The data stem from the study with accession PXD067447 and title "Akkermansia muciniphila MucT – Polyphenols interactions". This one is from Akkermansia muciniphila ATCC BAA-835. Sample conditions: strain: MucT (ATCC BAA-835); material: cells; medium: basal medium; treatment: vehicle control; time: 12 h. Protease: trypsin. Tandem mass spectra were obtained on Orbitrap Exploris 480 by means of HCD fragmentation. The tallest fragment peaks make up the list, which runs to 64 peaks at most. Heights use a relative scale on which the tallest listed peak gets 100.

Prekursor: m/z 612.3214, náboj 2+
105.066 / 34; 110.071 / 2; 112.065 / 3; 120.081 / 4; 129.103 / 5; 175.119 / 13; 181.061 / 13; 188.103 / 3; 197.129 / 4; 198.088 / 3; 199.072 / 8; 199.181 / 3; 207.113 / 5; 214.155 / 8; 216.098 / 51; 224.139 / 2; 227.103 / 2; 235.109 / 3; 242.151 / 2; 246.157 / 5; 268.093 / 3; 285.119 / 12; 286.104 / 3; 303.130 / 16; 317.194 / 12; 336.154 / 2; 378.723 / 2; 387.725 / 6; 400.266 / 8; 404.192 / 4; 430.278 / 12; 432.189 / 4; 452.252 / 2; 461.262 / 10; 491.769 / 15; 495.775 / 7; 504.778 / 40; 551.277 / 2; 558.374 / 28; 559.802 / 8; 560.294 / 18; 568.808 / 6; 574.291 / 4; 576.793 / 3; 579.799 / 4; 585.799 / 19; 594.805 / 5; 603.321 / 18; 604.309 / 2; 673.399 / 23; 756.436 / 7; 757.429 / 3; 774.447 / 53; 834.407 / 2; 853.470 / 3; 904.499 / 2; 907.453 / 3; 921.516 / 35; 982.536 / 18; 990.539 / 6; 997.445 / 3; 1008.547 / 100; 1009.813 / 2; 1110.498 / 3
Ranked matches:
1) SQSFTDKLAAR (confidence 99%)
Modified residues: none
Formula: C52H86N16O18
Theoretical neutral mass: 1222.6306 Da
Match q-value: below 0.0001
What each peak is:
120.08  imm(F)
175.12  y1
188.10  a2
198.09  b2-H2O
199.07  b2-NH3
207.11  SF-CO internal
216.10  b2
235.11  SF internal
246.16  y2
285.12  b3-H2O
286.10  b3-NH3
303.13  b3
317.19  y3
336.15  SFT internal
378.72  y7-H2O^2+
387.73  y7^2+
430.28  y4
432.19  b4-H2O
452.25  y8-H2O^2+
461.26  y8^2+
495.78  y9-H2O^2+
504.78  y9^2+
558.37  y5
559.80  y10-H2O^2+
560.29  y10-NH3^2+
568.81  y10^2+
603.32  parent-H2O^2+
673.40  y6
756.44  y7-H2O
774.45  y7
907.45  b8
921.52  y8
990.54  y9-H2O
1008.55  y9